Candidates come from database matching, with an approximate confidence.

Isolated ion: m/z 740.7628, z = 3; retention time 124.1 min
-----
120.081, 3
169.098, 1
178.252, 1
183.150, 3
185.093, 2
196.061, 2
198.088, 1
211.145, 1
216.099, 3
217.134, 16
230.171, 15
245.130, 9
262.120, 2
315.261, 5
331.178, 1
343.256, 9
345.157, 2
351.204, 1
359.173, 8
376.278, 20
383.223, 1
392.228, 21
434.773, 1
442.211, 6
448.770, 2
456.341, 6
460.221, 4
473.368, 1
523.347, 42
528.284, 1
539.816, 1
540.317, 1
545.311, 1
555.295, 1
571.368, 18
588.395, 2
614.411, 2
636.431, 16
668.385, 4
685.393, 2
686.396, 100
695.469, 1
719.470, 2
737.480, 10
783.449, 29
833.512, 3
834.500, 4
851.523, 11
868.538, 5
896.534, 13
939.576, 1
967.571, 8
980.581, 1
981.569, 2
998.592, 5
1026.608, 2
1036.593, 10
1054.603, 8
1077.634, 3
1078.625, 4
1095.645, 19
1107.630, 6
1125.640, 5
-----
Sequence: [+229.1629]-ILDDPIASAPFNTLFK[+229.1629] (very high, 99%)
Monoisotopic mass: 2219.2608 Da; Bonds covered: 15 of 15; Source protein: Uncharacterized protein (Dhaf_1524, B8FP51); Protein positions: 45-60; Residues the ladder does not order: none
Fragment annotation:
- b(4), 686.396
- y(2), 523.347
- b(5), 783.449
- y(1), 376.278
- y(7), 1095.645
- b(3), 571.368
- int. PF-CO, 217.134
- y(3), 636.431
- cleaved tag, 230.171
- b(6), 896.534
- y(5), 851.523
- b(8)-H2O, 1036.593
- y(4), 737.480
- b(1), 343.256
- int. PF, 245.130
- b(7), 967.571
- int. PFN, 359.173
- b(8), 1054.603
- b(2), 456.341
- b(9)-H2O, 1107.630
- b(9), 1125.640
- a(6), 868.538
- y(6), 998.592
- a(1), 315.261
- y(7)-NH3, 1078.625
- y(5)-NH3, 834.500
- int. PFNT, 460.221
- b(4)-H2O, 668.385
- int. PI-CO, 183.150
- y(5)-H2O, 833.512
- int. NT, 216.099
- imm. F, 120.081
- y(7)-H2O, 1077.634
- y(6)-NH3, 981.569
- a(8), 1026.608
- int. FN, 262.120
- y(4)-H2O, 719.470
- a(7), 939.576
- y(7)-NH3(2+) M+1, 540.317
- y(6)-H2O, 980.581
- int. PI, 211.145
- y(7)-NH3(2+), 539.816
- int. NT-H2O, 198.088
- int. AP, 169.098

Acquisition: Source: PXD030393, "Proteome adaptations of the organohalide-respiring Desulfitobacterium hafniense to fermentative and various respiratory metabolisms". Material from Desulfitobacterium hafniense DCB-2 was analysed. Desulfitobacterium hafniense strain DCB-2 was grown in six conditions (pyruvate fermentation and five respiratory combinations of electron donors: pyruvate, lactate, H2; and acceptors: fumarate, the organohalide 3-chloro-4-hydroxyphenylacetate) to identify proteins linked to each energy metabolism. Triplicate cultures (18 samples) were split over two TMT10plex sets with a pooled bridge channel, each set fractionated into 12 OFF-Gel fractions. The sample: strain: DCB-2; material: cells; extract: OFF-Gel peptide fraction; fraction: 01. Digestion protease: trypsin. Fragmentation by HCD; spectra measured on Orbitrap Fusion Lumos.